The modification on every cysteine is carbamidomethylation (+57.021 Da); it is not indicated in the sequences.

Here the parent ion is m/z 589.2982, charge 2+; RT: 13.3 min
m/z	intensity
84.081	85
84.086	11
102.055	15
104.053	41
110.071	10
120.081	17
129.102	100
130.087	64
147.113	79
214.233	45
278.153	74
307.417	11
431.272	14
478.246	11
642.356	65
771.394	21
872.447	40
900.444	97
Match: KREIDEEMK 99%
Chemical formula: C48H84N14O18S
Intensity explained: 85%
Cleavages seen: 4 of 8
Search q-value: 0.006
Protein's organism: Dreissena polymorpha
Measured neutral mass: 1176.582 Da
Annotated peaks:
immonium K-NH3 84.081
immonium E 102.055
immonium M 104.053
y1-H2O 129.102
y1-NH3 130.087
y1 147.113
y2 278.153
b5 642.356
b6 771.394
a7 872.447
b7 900.444

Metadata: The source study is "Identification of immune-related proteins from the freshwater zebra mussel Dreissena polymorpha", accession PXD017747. Sample origin: Dreissena polymorpha. Proteins were digested with trypsin. The spectra were recorded on Q Exactive HF.